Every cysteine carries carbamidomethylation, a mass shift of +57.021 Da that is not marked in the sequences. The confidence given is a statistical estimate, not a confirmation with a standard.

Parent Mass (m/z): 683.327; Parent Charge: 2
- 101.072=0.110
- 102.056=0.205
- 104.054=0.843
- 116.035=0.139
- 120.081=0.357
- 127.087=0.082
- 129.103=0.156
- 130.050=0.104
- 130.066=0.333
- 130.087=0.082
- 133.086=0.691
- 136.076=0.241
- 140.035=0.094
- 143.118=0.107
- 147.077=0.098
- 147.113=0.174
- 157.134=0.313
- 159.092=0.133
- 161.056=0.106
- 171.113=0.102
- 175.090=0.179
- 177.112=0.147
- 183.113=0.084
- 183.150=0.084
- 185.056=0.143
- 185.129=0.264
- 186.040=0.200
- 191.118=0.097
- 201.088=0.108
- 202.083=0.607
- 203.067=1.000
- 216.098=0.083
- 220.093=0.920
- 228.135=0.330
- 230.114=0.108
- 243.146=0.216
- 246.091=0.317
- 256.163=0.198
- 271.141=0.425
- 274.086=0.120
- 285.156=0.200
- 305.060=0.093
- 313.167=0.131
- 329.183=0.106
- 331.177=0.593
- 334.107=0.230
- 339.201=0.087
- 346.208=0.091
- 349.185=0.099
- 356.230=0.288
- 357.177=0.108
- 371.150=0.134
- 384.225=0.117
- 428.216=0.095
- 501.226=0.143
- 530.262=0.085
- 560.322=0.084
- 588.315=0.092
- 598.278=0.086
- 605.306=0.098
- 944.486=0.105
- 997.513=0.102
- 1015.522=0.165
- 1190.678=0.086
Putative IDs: {"IGGGVGFGGLEAMNS": "firm, 99%"}
PTMs: none
Calculated mass: 1364.6395 Da
Share of listed intensity explained: 47%
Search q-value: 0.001
Source protein: Myelin expression factor 2 (Myef2, Q8C854)
Location: 368-382
Peaks accounted for:
mz,ion
102.06,Imm-E
104.05,Imm-M
120.08,Imm-F
143.12,a2
171.11,b2
202.08,y2-H2O
203.07,y2-NH3
220.09,y2
228.14,b3
271.14,int(GGGV)
285.16,b4
334.11,y3-NH3
356.23,a5
357.18,int(GGLE)
384.23,b5
560.32,a7
588.32,b7
944.49,b11
997.51,b12-H2O
1015.52,b12

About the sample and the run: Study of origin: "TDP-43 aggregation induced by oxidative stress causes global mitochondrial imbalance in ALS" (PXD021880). Species: Mus musculus. Peptides were produced with trypsin as the protease. Mass spectrometer: Q Exactive HF. Fragments with a clear isotope pattern were recalculated as singly charged ions.